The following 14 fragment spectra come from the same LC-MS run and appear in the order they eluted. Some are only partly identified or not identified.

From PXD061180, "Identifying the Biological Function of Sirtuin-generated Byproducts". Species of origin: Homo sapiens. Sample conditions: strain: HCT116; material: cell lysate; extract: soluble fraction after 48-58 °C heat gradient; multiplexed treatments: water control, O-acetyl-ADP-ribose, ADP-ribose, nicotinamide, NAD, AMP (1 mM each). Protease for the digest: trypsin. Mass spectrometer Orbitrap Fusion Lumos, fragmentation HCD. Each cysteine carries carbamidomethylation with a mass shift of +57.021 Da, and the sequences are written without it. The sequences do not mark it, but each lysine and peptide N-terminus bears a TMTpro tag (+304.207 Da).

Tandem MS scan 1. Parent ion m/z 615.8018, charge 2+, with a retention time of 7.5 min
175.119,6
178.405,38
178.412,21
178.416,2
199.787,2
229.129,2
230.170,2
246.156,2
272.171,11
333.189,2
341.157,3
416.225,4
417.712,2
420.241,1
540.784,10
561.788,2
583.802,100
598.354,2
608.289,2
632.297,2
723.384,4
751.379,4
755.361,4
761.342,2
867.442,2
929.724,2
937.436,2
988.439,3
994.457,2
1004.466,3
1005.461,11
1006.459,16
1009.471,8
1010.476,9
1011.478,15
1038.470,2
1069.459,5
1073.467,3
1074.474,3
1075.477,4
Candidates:
1. TESEM[Oxidation]SAR (0.90)
Cleavages seen: 4 of 7
Taxon: Homo sapiens
Order taken from the database: T1-E4
Identified fragments: y(1) = 175.119; y(2)-NH3 = 229.129; y(2) = 246.156; y(3) = 333.189; y(4)-CH4SO = 416.225; prec-CH4SO(2+) = 583.802; y(6)-CH4SO = 632.297; a(4) = 723.384; b(4) = 751.379; y(7)-CH4SO = 761.342; b(7)-H2O = 1038.470

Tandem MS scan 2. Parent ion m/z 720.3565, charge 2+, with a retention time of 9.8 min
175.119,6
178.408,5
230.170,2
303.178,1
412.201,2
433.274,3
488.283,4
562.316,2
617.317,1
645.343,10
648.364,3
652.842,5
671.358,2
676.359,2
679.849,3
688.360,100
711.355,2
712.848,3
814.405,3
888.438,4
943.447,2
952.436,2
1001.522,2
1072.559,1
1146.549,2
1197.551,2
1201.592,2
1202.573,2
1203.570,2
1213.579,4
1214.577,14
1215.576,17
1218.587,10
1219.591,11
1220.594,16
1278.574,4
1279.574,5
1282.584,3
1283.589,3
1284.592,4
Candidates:
1. QENM[Oxidation]ELAER (0.90)
Cleavages seen: 5 of 8
Taxon: Homo sapiens
Order taken from the database: M4-E5, L6-E8
Identified fragments: y(1) = 175.119; b(1) = 433.274; y(4) = 488.283; b(2) = 562.316; a(3) = 648.364; b(3) = 676.359; prec-CH4SO(2+) = 688.360; prec-H2O(2+) = 711.355; y(7)-CH4SO = 814.405; b(5)-CH4SO = 888.438; y(8)-CH4SO = 943.447; b(5) = 952.436; b(6)-CH4SO = 1001.522; b(7)-CH4SO = 1072.559

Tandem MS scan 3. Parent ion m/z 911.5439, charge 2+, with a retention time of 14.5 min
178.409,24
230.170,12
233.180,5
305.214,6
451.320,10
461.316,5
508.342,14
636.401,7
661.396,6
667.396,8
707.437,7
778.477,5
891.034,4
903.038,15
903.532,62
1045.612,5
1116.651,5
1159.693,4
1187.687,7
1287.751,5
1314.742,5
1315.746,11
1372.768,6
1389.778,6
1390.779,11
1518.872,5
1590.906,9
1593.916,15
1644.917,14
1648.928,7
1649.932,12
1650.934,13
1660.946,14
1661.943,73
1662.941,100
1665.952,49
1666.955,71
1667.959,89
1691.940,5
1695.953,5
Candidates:
1. RAEVNGLAAQGK (0.90)
Cleavages seen: 7 of 11
Taxon: Homo sapiens
Order taken from the database: A2-E3, V4-L7
Identified fragments: whole tag = 305.214; y(1) = 451.320; b(1) = 461.316; y(2) = 508.342; y(3) = 636.401; b(3) = 661.396; y(4) = 707.437; y(5) = 778.477; prec-NH3(2+) = 903.038; b(10) = 1314.742

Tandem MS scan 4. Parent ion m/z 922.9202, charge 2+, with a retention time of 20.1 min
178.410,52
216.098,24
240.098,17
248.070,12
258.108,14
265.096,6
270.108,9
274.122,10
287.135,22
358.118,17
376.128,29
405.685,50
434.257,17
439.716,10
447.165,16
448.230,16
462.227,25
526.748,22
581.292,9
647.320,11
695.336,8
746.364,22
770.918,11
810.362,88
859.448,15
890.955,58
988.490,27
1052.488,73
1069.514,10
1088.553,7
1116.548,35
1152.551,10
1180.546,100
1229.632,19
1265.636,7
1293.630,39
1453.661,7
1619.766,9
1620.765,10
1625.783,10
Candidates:
1. EM[Oxidation]NDIEQICSQAS (0.99)
Cleavages seen: 8 of 12
Taxon: Homo sapiens
Order taken from the database: I5-E6, S10-S13
Identified fragments: y(3)-H2O = 287.135; int(CSQ-H2O) = 358.118; int(CSQ) = 376.128; b(1) = 434.257; int(CSQA) = 447.165; b(2) = 581.292; b(3) = 695.336; b(4)-CH4SO = 746.364; b(4) = 810.362; b(5)-CH4SO = 859.448; b(6)-CH4SO = 988.490; b(6) = 1052.488; b(7)-CH4SO = 1116.548; a(7) = 1152.551; b(7) = 1180.546; b(8)-CH4SO = 1229.632; a(8) = 1265.636; b(8) = 1293.630; b(9) = 1453.661

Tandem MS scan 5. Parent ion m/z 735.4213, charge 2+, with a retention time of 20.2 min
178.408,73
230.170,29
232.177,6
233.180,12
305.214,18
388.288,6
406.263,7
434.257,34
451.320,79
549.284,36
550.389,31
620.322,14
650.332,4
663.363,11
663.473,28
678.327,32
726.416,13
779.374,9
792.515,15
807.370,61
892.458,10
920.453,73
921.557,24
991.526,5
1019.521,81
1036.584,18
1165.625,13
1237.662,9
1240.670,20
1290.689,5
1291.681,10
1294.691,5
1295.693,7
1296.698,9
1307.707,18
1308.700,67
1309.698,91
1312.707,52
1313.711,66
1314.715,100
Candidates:
1. EDEELVK (0.99)
Cleavages seen: 6 of 6
Taxon: Homo sapiens
Order taken from the database: none
Identified fragments: whole tag = 305.214; a(1) = 406.263; b(1) = 434.257; y(1) = 451.320; b(2) = 549.284; y(2) = 550.389; a(3) = 650.332; y(3) = 663.473; b(3) = 678.327; prec-H2O(2+) = 726.416; a(4) = 779.374; y(4) = 792.515; b(4) = 807.370; a(5) = 892.458; b(5) = 920.453; y(5) = 921.557; a(6) = 991.526; b(6) = 1019.521; y(6) = 1036.584

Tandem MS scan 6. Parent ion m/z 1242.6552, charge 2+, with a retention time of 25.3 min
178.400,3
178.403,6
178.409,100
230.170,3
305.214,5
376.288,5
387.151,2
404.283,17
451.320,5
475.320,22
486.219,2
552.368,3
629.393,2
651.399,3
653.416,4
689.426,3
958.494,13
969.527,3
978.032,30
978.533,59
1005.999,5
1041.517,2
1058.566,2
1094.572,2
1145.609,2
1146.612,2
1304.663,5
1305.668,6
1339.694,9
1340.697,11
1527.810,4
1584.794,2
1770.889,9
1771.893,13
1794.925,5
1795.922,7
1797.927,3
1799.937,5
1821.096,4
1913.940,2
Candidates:
1. VAPGPSSGSTPGQVPGSSALSSPR (0.90)
Cleavages seen: 6 of 23
Taxon: Homo sapiens
Order taken from the database: P3-G4, P5-S7, G8-T10, P11-V14, P15-R24
Identified fragments: whole tag = 305.214; a(1) = 376.288; b(1) = 404.283; b(2) = 475.320; b(4) = 629.393; y(10) = 958.494; b(10) = 1145.609; b(10) 13C = 1146.612; y(14) = 1339.694; y(14) 13C = 1340.697; y(17) = 1584.794

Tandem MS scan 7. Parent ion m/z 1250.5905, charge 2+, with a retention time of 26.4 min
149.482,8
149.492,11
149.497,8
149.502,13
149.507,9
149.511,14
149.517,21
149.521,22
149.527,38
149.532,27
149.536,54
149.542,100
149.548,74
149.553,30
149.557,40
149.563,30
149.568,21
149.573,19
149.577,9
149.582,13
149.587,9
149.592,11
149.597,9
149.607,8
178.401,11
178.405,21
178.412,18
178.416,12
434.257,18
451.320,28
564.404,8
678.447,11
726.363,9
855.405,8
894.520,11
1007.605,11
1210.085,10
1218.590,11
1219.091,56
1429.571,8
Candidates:
1. EYEECM[Oxidation]SEDLSENIK (0.90)
Cleavages seen: 8 of 14
Taxon: Homo sapiens
Order taken from the database: Y2-E3, C5-D9, S11-E12
Identified fragments: b(1) = 434.257; y(1) = 451.320; y(2) = 564.404; y(3) = 678.447; b(3) = 726.363; b(4) = 855.405; y(5) = 894.520; y(6) = 1007.605; prec-CH4SO(2+) = 1218.590; b(9)-CH4SO = 1429.571

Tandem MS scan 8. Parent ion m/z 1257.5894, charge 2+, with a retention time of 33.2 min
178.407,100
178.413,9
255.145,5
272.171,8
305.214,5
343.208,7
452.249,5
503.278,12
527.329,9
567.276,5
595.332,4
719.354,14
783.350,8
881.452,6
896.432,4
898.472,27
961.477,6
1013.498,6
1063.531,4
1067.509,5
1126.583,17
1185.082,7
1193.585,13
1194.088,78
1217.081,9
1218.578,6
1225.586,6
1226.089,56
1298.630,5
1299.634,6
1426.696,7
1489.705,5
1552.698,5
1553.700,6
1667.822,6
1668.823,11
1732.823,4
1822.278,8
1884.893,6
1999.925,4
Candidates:
1. M[Oxidation]DTDLETM[Oxidation]DLDQGGEALAPR (0.99)
Cleavages seen: 11 of 19
Taxon: Homo sapiens
Order taken from the database: T3-D4, T7-D9, Q12-E15, A16-L17, P19-R20
Identified fragments: y(2)-NH3 = 255.145; y(2) = 272.171; whole tag = 305.214; y(3) = 343.208; b(1) = 452.249; b(2)-CH4SO = 503.278; y(5) = 527.329; b(2) = 567.276; b(4)-CH4SO = 719.354; b(4) = 783.350; y(9)-NH3 = 881.452; b(5) = 896.432; y(9) = 898.472; b(6)-CH4SO = 961.477; y(10) = 1013.498; y(11) = 1126.583; prec-CH4SO(2+) = 1225.586; y(14) = 1489.705; b(11)-CH4SO = 1552.698; b(11)-CH4SO 13C = 1553.700; y(16)-CH4SO = 1667.822; y(16)-CH4SO 13C = 1668.823

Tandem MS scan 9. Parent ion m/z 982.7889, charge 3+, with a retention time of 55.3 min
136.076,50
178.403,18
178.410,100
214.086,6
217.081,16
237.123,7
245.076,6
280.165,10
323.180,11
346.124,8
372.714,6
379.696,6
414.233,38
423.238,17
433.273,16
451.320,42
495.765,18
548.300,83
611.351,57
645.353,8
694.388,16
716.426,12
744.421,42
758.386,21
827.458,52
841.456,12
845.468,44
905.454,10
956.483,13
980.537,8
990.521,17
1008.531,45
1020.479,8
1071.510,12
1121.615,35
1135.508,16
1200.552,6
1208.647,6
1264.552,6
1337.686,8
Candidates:
1. QDPVTYISETDEEDDFM[Oxidation]CK (0.99)
Cleavages seen: 16 of 18
Taxon: Homo sapiens
Order taken from the database: T10-E12
Identified fragments: Y immonium = 136.076; int(SE) = 217.081; int(DE) = 245.076; int(ETD) = 346.124; y(3)(2+) = 379.696; b(1) = 433.273; y(1) = 451.320; b(2) = 548.300; y(2) = 611.351; b(3) = 645.353; y(3)-CH4SO = 694.388; a(4) = 716.426; b(4) = 744.421; y(3) = 758.386; b(5)-H2O = 827.458; y(4)-CH4SO = 841.456; b(5) = 845.468; y(4) = 905.454; y(5)-CH4SO = 956.483; a(6) = 980.537; b(6)-H2O = 990.521; b(6) = 1008.531; y(5) = 1020.479; y(6)-CH4SO = 1071.510; b(7) = 1121.615; y(6) = 1135.508; y(7)-CH4SO = 1200.552; b(8) = 1208.647; y(7) = 1264.552; b(9) = 1337.686

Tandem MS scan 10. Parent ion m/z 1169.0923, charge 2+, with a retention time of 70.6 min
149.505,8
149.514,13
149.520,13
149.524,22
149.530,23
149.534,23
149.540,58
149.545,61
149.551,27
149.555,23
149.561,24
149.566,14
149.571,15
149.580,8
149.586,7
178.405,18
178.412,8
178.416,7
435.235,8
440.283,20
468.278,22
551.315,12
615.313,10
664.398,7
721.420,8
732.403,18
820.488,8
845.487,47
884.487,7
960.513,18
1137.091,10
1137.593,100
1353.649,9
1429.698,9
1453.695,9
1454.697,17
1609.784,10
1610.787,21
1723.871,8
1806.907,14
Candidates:
1. YM[Oxidation]IGVTYGGDDIPLSPYR (0.90)
Cleavages seen: 8 of 17
Taxon: Homo sapiens
Order taken from the database: G4-V5, T6-D10, P13-S15, P16-R18
Identified fragments: y(3) = 435.235; a(1) = 440.283; b(1) = 468.278; b(2)-CH4SO = 551.315; b(2) = 615.313; b(3)-CH4SO = 664.398; b(4)-CH4SO = 721.420; y(6) = 732.403; b(5)-CH4SO = 820.488; y(7) = 845.487; b(5) = 884.487; y(8) = 960.513; prec-CH4SO(2+) = 1137.091; y(13) = 1453.695; y(15) = 1609.784

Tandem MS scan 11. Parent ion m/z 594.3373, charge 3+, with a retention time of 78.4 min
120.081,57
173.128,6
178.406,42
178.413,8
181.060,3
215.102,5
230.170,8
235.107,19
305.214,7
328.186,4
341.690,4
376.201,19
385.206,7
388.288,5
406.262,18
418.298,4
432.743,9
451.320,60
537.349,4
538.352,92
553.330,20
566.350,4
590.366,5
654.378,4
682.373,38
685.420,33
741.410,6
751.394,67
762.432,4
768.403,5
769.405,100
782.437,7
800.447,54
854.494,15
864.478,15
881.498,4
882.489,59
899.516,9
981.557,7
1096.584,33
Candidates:
1. TFESLVDFSK (0.99)
Cleavages seen: 9 of 9
Taxon: Homo sapiens
Order taken from the database: none
Identified fragments: F immonium = 120.081; int(VD) = 215.102; int(FS) = 235.107; whole tag = 305.214; int(LVD) = 328.186; b(1) = 406.262; y(1) = 451.320; y(2) = 538.352; b(2) = 553.330; a(3) = 654.378; b(3) = 682.373; y(3) = 685.420; a(4) = 741.410; b(4)-H2O = 751.394; b(4) = 769.405; y(4)-H2O = 782.437; y(4) = 800.447; a(5) = 854.494; b(5)-H2O = 864.478; y(5)-H2O = 881.498; b(5) = 882.489; y(5) = 899.516; b(6) = 981.557; b(7) = 1096.584

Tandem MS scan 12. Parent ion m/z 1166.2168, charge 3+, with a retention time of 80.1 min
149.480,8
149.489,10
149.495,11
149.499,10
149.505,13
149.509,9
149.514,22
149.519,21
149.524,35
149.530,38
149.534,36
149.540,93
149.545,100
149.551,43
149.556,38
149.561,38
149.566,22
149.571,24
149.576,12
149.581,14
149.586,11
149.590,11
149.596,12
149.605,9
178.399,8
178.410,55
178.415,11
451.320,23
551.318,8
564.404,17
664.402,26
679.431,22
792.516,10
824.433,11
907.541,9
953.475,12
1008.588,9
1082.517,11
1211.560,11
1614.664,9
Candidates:
1. M[Oxidation]VICEEEGDDDVIADDGFGTTDIDLK (0.90)
Cleavages seen: 12 of 25
Taxon: Homo sapiens
Order taken from the database: M1-V2, G8-T20
Identified fragments: y(1) = 451.320; b(2) = 551.318; y(2) = 564.404; b(3) = 664.402; y(3) = 679.431; y(4) = 792.516; b(4) = 824.433; y(5) = 907.541; b(5) = 953.475; y(6) = 1008.588; b(6) = 1082.517; b(7) = 1211.560

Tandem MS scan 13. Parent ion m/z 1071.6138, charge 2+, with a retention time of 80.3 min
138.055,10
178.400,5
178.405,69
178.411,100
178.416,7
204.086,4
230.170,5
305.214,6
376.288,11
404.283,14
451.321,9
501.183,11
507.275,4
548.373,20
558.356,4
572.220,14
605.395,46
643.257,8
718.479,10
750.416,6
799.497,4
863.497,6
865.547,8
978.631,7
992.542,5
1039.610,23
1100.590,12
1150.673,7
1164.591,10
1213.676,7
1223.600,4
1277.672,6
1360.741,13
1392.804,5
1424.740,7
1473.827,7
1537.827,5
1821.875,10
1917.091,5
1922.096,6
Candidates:
1. VM[Oxidation]AGALEGDIFIGPK (0.75)
2. VM[Oxidation]AGALEGDLFIGPK (0.25)
Mass alone cannot separate the I and L versions.
Identified fragments under the best match: whole tag = 305.214; a(1) = 376.288; b(1) = 404.283; y(1) = 451.321; y(2) = 548.373; b(3)-CH4SO = 558.356; y(3) = 605.395; y(4) = 718.479; b(5) = 750.416; b(6)-CH4SO = 799.497; b(6) = 863.497; y(5) = 865.547; y(6) = 978.631; b(7) = 992.542; prec-CH4SO(2+) = 1039.610; b(9)-CH4SO = 1100.590; y(8) = 1150.673; b(9) = 1164.591; b(10)-CH4SO = 1213.676; b(10) = 1277.672; b(11)-CH4SO = 1360.741; y(10) = 1392.804; b(11) = 1424.740; b(12)-CH4SO = 1473.827; b(12) = 1537.827

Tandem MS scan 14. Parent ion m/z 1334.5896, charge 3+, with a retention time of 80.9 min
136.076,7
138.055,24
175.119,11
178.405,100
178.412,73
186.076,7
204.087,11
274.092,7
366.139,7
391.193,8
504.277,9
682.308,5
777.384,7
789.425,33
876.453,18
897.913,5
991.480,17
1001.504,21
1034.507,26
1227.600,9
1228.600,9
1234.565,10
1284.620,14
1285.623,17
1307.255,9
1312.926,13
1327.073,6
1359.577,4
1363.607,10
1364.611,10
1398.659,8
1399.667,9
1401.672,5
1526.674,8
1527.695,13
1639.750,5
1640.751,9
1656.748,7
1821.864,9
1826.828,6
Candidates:
1. NGDGFVDQDEYIADMFSHEENGPEPDWVLSER (0.90)
Cleavages seen: 10 of 31
Taxon: Homo sapiens
Order taken from the database: N1-H18, P23-E24, P25-D26, W27-V28, S30-E31
Identified fragments: Y immonium = 136.076; y(1) = 175.119; y(3) = 391.193; y(4) = 504.277; b(5)-H2O = 777.384; y(6) = 789.425; b(6)-H2O = 876.453; b(7)-H2O = 991.480; y(8) = 1001.504; y(10) = 1227.600; y(10) 13C = 1228.600; b(9)-H2O = 1234.565; y(11) = 1284.620; y(11) 13C = 1285.623; b(21)(2+) = 1359.577; b(10)-H2O = 1363.607; b(10)-H2O 13C = 1364.611; y(12) = 1398.659; y(12) 13C = 1399.667; b(11)-H2O = 1526.674; y(13) = 1527.695; b(12)-H2O = 1639.750; b(12)-NH3 = 1640.751; y(14) = 1656.748